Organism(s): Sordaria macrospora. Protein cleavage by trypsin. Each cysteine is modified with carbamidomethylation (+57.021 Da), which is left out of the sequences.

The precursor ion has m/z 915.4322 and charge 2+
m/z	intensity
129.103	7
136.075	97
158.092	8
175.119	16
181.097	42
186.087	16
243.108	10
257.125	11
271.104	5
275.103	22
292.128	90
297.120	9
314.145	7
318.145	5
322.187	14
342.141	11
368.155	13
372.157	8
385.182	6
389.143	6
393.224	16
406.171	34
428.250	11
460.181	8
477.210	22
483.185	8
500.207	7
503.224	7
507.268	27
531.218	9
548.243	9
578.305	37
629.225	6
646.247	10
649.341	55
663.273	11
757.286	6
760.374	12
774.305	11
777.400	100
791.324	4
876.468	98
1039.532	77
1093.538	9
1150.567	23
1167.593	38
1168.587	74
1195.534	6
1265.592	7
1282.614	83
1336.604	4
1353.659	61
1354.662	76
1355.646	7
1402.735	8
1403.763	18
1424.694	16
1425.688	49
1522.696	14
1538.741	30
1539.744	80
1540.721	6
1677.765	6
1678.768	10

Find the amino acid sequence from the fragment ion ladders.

The precursor's neutral mass is 1828.850 Da, given m/z 915.4322 and charge 2+.

From the C-terminus, the y series, with water plus one proton (19.018) as its origin:
y1 175.119: +156.101 = R
y2 322.187: +147.068 = F
y3 393.224: +71.037 = A
y4 507.268: +114.044 = N
y5 578.305: +71.037 = A
y6 649.341: +71.036 = A
y7 777.400: +128.059 = Q
y8 876.468: +99.068 = V
y9 1039.532: +163.064 = Y
y10 1167.593: +128.061 = Q
y11 1282.614: +115.021 = D
y12 1353.659: +71.045 = A
y13 1424.694: +71.035 = A
y14 1538.741: +114.047 = N
Intact peptide (MH+) less the final y ion: 291.12 = a gap consistent with Q + Y

Stepping through the b ions from the N-terminus, beginning from a proton (1.007):
b2 292.128: +291.121 = a gap consistent with Q + Y
b3 406.171: +114.043 = N
b4 477.210: +71.039 = A
b5 548.243: +71.033 = A
b6 663.273: +115.030 = D
b7 791.324: +128.051 = Q

So far the sequence reads {291.121}NAADQYVQAANAFR, with masses in place of the unread parts.

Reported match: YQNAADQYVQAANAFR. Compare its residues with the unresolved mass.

291.121 = YQ (calculated 291.122)
Calculated mass 1828.849 Da; observed 1828.850 Da.

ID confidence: 99%
Peaks accounted for:
136.075  Imm-Y
158.092  y1-NH3
175.119  y1
186.087  NA internal
243.108  QN internal
257.125  NAA internal
275.103  b2-NH3
292.128  b2
314.145  QNA internal
322.187  y2
385.182  QNAA internal
389.143  b3-NH3
393.224  y3
406.171  b3
460.181  b4-NH3
477.210  b4
507.268  y4
531.218  b5-NH3
548.243  b5
578.305  y5
646.247  b6-NH3
649.341  y6
663.273  b6
760.374  y7-NH3
774.305  b7-NH3
777.400  y7
791.324  b7
876.468  y8
1039.532  y9
1150.567  y10-NH3
1167.593  y10
1265.592  y11-NH3
1282.614  y11
1353.659  y12
1354.662  y12 isotope
1424.694  y13
1538.741  y14